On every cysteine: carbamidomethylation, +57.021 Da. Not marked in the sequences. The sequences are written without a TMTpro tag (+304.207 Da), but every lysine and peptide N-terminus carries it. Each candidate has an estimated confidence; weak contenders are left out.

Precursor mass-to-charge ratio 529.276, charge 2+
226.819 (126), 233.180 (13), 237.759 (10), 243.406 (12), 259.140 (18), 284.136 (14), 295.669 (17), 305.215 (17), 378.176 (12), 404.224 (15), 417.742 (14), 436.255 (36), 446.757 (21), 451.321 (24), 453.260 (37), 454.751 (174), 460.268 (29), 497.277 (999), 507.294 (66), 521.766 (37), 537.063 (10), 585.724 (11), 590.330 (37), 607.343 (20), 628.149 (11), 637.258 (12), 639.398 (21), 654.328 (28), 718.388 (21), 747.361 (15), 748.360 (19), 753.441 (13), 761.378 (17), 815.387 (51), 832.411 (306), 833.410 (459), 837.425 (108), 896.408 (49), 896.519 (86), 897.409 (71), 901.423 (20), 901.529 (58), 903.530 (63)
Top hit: MM(ox)AASAR (75%) / M(ox)MAASAR (10%)
Same sequence; the site is what is uncertain.
Measured neutral mass: 1056.537 Da
Ion assignments, assuming the first: 305.215 tag ion, 404.224 y4, 436.255 b1, 497.277 parent-64(2+), 590.330 b3-64, 654.328 b3

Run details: Proteins were digested with trypsin. The measurements were made on Orbitrap Fusion Lumos.